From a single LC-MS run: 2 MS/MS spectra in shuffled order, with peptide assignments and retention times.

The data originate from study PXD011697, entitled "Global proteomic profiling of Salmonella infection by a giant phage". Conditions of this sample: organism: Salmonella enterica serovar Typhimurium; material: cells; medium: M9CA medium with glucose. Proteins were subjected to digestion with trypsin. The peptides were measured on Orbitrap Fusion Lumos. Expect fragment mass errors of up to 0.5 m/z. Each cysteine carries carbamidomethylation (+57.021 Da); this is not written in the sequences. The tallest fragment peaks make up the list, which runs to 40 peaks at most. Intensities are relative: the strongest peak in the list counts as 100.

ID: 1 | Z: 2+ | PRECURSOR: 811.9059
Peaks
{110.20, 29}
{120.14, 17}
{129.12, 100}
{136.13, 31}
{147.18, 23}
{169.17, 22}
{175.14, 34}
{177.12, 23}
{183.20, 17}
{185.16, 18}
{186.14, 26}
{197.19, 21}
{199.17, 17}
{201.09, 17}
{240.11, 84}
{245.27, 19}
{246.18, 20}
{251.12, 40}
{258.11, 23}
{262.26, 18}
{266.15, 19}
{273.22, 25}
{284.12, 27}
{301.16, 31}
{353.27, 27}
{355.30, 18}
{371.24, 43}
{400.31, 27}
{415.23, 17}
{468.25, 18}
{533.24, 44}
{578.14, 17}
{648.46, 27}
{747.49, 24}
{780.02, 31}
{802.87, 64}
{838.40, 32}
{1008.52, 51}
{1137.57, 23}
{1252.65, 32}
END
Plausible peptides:
* EKIDEGLW(+3.99)DTLSGR, highly likely
Assigned peaks:
175.14 y1 +R
533.24 y5
648.46 y6 +D
838.40 y7 +W(+3.99)
1008.52 y9 +GL
1137.57 y10 +E
1252.65 y11 +D
747.49 y13^2 +KI
258.11 b2 +EK
371.24 b3 +I
301.16 y3-H2O
415.23 y4-NH3
240.11 b2-H2O
353.27 b3-H2O
468.25 b4-H2O
802.87 p-H2O^2
RT: 64.4 min

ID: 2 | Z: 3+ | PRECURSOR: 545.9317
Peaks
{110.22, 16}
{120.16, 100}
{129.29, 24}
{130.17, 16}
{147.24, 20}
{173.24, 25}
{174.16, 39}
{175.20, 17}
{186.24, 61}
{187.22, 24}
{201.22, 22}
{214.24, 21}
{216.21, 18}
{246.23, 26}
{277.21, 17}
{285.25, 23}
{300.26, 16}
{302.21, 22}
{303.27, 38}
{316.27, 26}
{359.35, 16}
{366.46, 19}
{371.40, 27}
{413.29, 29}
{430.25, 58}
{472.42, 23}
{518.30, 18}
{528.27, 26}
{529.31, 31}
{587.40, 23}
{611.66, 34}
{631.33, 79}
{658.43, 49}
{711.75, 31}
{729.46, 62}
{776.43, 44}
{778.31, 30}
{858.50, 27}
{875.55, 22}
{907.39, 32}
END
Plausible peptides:
* HM(+15.99)QW(+31.99)FEAADLIVK, highly likely
Assigned peaks:
147.24 y1 +K
246.23 y2 +V
359.35 y3 +I
472.42 y4 +L
587.40 y5 +D
658.43 y6 +A
729.46 y7 +A
858.50 y8 +E
413.29 b3 +HM(+15.99)Q
631.33 b4 +W(+31.99)
316.27 b4^2
778.31 b5 +F
907.39 b6 +E
120.16 imm F
RT: 68.7 min